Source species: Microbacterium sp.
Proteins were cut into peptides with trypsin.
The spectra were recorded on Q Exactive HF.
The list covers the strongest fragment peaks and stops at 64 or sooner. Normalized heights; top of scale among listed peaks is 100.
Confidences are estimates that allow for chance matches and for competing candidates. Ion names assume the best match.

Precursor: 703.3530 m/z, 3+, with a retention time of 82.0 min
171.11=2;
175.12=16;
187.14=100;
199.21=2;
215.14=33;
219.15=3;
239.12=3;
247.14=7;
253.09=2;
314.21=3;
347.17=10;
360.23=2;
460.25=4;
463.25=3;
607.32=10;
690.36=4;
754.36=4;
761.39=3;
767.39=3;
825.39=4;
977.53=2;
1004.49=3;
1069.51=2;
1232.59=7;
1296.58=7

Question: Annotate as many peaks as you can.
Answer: 187.14 a2; 215.14 b2; 175.12 y1; 347.17 y3; 607.32 y5; 247.14 internal VF; 1232.59 y11-CH4SO; 1296.58 y11; 754.36 y6; 460.25 y4; 825.39 y7; 690.36 y6-CH4SO; 239.12 internal TH; 761.39 y7-CH4SO; 219.15 internal VF-CO; 1004.49 y9-CH4SO; 314.21 b3; 253.09 internal HD; 171.11 internal LG; 360.23 internal IVF

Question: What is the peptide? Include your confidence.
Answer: TIVFITHDLNEAM[Oxidation]FLGDR - near certain, 99%